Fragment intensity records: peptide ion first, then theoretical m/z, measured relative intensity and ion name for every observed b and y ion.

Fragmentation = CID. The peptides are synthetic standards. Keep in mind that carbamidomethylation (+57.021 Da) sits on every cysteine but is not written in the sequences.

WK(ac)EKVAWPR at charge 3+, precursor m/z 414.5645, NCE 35
136.59 1 y2(2+)
175.12 9 y1
229.63 7 y3(2+)
243.62 2 b3(2+)
265.15 9 y4(2+)
272.17 68 y2
307.67 3 b4(2+)
314.68 8 y5(2+)
357.19 34 b2
378.73 32 y6(2+)
392.72 27 b6(2+)
443.25 22 y7(2+)
458.25 74 y3
486.23 18 b3
528.30 100 y8(2+)
529.29 72 y4
614.33 15 b4
628.36 11 y5
713.40 6 b5
784.44 4 b6

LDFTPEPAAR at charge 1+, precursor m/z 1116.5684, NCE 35
414.25 13 y4
640.34 3 y6
741.39 1 y7
871.42 2 b8
888.46 100 y8

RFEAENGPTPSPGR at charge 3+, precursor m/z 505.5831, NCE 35
257.14 36 y5(2+)
329.19 18 y3
356.19 55 y7(2+)
384.70 18 y8(2+)
402.69 45 b7(2+)
416.23 18 y4
433.22 27 b3
441.73 18 y9(2+)
513.28 100 y5
541.76 18 y11(2+)
633.30 27 b5
711.38 18 y7
747.34 27 b6
804.36 36 b7

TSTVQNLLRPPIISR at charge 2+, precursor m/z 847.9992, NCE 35
262.15 2 y2
375.24 3 y3
389.20 2 b4
488.32 2 y4
507.29 1 b9(2+)
517.26 2 b5
532.85 4 y9(2+)
555.82 2 b10(2+)
585.37 5 y5
589.87 6 y10(2+)
604.34 4 b11(2+)
631.30 2 b6
653.90 3 y11(2+)
660.89 2 b12(2+)
682.42 100 y6
703.44 7 y12(2+)
717.43 3 b13(2+)
744.39 4 b7
753.96 7 y13(2+)
760.94 2 b14(2+)
797.48 7 y14(2+)
857.47 1 b8
951.61 3 y8
1013.57 67 b9
1178.74 2 y10
1320.76 6 b12
1405.86 2 y12
1433.85 6 b13
1520.88 14 b14

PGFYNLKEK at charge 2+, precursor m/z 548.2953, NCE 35
155.08 3 b2
259.17 5 y4(2+)
276.16 22 y2
302.15 51 b3
316.19 2 y5(2+)
397.72 5 y6(2+)
404.25 23 y3
410.72 8 b7(2+)
465.21 17 b4
471.26 48 y7(2+)
475.24 21 b8(2+)
499.77 70 y8(2+)
517.33 28 y4
579.26 10 b5
631.38 57 y5
692.34 38 b6
794.44 100 y6
820.44 58 b7
941.51 69 y7
949.48 58 b8
998.53 79 y8

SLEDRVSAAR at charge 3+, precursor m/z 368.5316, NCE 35
201.12 14 b2
202.62 2 y4(2+)
317.19 8 y3
330.17 2 b3
350.68 4 b6(2+)
387.71 11 y7(2+)
404.23 4 y4
452.24 100 y8(2+)
503.29 1 y5
508.78 3 y9(2+)

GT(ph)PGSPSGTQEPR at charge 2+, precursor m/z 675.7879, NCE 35
272.17 7 y2
401.21 2 y3
436.22 1 y8(2+)
480.15 3 b5
529.27 2 y4
556.77 100 y11(2+)
630.32 1 y5
687.34 3 y6
774.37 1 y7
871.43 35 y8
958.46 4 y9
1015.48 1 y10
1079.40 2 b11

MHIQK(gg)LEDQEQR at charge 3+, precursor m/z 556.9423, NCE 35
175.12 6 y1
216.61 3 y3(2+)
269.11 35 b2
280.64 1 y4(2+)
303.18 22 y2
338.16 5 y5(2+)
376.70 9 b5(2+)
382.19 28 b3
402.68 3 y6(2+)
432.22 31 y3
433.24 33 b6(2+)
459.22 6 y7(2+)
497.76 35 b7(2+)
510.25 28 b4
560.28 4 y4
580.29 21 y8(2+)
619.30 9 b9(2+)
644.32 13 y9(2+)
675.31 72 y5
683.82 22 b10(2+)
700.86 100 y10(2+)
747.85 13 b11(2+)
752.39 11 b5
769.39 14 y11(2+)
804.35 43 y6
865.47 5 b6
917.43 8 y7
994.51 2 b7
1159.57 2 y8

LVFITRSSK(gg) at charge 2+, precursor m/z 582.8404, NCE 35
213.16 20 b2
261.16 15 y1
348.19 6 y2
360.23 21 b3
403.23 2 y6(2+)
435.22 13 y3
452.77 2 b8(2+)
473.31 9 b4
476.76 100 y7(2+)
526.30 28 y8(2+)
574.36 22 b5
591.32 15 y4
692.37 58 y5
730.46 17 b6
805.45 29 y6
817.49 8 b7
904.53 18 b8
952.52 67 y7

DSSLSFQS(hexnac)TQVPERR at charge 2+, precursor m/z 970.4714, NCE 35
331.22 4 y2
557.32 2 y4
725.87 1 y10(2+)
825.93 1 y12(2+)
869.44 100 y13(2+)
912.96 82 y14(2+)
1737.88 2 y13
1765.82 2 b14

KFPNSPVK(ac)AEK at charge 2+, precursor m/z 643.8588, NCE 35
276.16 13 y2
347.19 2 y3
470.77 1 b8(2+)
487.27 1 b4
506.28 42 y9(2+)
517.30 3 y4
570.81 3 b10(2+)
574.30 1 b5
579.81 64 y10(2+)
713.42 10 y6
770.42 1 b7
800.45 10 y7
914.49 6 y8
940.53 3 b8
1011.56 100 b9
1140.60 6 b10
1158.62 13 y10